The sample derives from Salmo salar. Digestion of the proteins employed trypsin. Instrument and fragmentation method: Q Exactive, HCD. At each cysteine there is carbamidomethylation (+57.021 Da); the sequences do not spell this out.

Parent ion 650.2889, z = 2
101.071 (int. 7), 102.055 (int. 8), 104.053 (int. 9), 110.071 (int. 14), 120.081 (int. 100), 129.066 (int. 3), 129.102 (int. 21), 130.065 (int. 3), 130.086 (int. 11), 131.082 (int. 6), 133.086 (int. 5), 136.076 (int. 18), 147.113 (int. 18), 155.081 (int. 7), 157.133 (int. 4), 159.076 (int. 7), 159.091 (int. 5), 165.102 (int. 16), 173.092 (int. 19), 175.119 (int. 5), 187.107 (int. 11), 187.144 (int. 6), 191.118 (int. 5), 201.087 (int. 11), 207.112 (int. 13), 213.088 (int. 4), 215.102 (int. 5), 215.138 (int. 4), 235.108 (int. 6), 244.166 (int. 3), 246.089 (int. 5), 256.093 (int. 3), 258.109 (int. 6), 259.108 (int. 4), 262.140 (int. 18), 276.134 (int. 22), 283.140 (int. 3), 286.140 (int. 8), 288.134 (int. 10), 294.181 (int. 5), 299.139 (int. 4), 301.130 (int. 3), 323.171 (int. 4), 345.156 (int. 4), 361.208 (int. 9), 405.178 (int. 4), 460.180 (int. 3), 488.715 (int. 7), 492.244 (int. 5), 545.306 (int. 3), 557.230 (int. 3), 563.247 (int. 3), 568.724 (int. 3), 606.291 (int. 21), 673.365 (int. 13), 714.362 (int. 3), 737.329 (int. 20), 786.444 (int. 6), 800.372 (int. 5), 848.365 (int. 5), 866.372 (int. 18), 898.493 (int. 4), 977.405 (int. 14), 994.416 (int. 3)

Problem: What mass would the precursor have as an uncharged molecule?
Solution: 1298.563 Da, from (m/z − 1.00728) × 2.

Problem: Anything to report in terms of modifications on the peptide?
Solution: The answer is no.

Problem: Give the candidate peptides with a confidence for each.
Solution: ASFQEMGGMVDK
Confidence: 0.99

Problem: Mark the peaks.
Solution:
  101.07 imm(Q)
  102.06 imm(E)
  104.05 imm(M)
  120.08 imm(F)
  129.10 y1-H2O
  130.09 y1-NH3
  131.08 a2
  147.11 y1
  159.08 b2
  187.11 int VD-CO
  207.11 int SF-CO
  215.10 int VD
  235.11 int SF
  246.09 int MGG
  258.11 int QE
  262.14 y2
  276.13 int FQ
  288.13 b3-H2O
  345.16 int GGMV
  361.21 y3
  405.18 int FQE
  488.72 y9-H2O^2+
  492.24 y4
  563.25 b5
  606.29 y6
  737.33 y7
  848.37 y8-H2O
  866.37 y8
  977.41 y9-NH3

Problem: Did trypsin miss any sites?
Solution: None present.